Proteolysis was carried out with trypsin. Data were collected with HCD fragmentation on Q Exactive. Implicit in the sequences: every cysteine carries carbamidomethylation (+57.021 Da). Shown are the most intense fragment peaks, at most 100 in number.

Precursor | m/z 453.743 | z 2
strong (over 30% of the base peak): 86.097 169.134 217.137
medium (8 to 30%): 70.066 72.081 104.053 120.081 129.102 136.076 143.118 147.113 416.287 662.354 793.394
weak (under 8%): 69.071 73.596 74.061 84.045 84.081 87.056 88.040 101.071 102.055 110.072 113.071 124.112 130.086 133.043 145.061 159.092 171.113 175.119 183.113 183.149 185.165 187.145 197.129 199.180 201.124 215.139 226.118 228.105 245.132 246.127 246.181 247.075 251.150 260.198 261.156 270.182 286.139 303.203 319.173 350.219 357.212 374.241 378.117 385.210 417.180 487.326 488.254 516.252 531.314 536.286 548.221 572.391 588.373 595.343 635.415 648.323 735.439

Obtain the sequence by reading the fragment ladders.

The 2+ precursor at m/z 453.743 corresponds to a neutral mass of 905.471 Da.

y ladder, starting at 19.018 for water plus a proton, read from the C-terminus:
y1 147.113: +128.095 = K
y2 246.181: +99.068 = V
y3 303.203: +57.022 = G
y4 416.287: +113.084 = L/I
y5 531.314: +115.027 = D
y6 662.354: +131.040 = M
y7 793.394: +131.040 = M
From the final y ion to the whole peptide (MH+): 113.08 = L/I

The sequence assigned to this spectrum is LMMDLGVK, and its computed mass is 905.471 Da. The masses do not tell L from I, so that choice is not read from the ladders.

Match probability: 0.99
Ions assigned: Imm-V 72.08, Imm-K-NH3 84.08, Imm-L/I 86.10, Imm-D 88.04, Imm-M 104.05, y(1)-H2O 129.10, y(1)-NH3 130.09, LG-CO internal 143.12, y(1) 147.11, LG internal 171.11, a(2) 217.14, b(2) 245.13, y(2) 246.18, MD internal 247.08, LGV internal 270.18, DLG internal 286.14, y(3) 303.20, MMD internal 378.12, DLGV internal 385.21, y(4) 416.29, MDLG internal 417.18, y(5) 531.31, y(6) 662.35, y(7) 793.39